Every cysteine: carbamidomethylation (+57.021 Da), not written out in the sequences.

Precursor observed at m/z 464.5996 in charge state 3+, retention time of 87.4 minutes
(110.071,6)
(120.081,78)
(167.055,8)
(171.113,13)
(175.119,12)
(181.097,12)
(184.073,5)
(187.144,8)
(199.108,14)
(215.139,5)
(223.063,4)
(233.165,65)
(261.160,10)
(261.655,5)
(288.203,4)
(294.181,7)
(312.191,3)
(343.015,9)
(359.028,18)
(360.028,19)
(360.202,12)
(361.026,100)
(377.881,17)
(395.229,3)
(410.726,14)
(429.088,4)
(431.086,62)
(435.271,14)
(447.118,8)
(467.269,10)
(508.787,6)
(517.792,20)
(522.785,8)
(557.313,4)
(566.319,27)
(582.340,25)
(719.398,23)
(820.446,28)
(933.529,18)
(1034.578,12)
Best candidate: FLPTLTHFFIR, secure, 99%
Theoretical neutral mass: 1390.7761 Da
Precursor error: +0.6 ppm
Share of listed intensity explained: 65%
Bonds covered: 9 of 10
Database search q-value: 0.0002
Organism: Phaffia rhodozyma
Measured neutral mass: 1390.777 Da
Ion assignments:
immonium F	120.081
a2	233.165
y6	820.446
y9^2+	566.319
y4	582.340
y5	719.398
y8^2+	517.792
y7	933.529
y9^3+	377.881
int. PT	199.108
y6^2+	410.726
y3	435.271
int. PT-CO	171.113
int. PT-H2O	181.097
y8	1034.578
y5^2+	360.202
y1	175.119
y7^2+	467.269
b2	261.160
int. TL-CO	187.144
int. LPT-H2O	294.181
y8-H2O^2+	508.787
immonium H	110.071
int. TL	215.139
y9-H2O^2+	557.313
y2	288.203
int. LPT	312.191

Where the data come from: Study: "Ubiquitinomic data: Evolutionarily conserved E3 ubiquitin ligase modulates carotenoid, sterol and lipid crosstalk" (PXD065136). Sample organism: Phaffia rhodozyma. Proteins were extracted from 12 h cultures in urea buffer, alkylated with iodoacetamide, digested with trypsin and desalted on C18. K-ε-GG peptides were enriched by antibody. Analysis used nanoLC C18 on a Q Exactive HF-X in positive mode, DDA top20 with HCD. Peptides were produced with trypsin as the protease. The peptide ions were fragmented by HCD; the mass spectrometer was Q Exactive HF-X.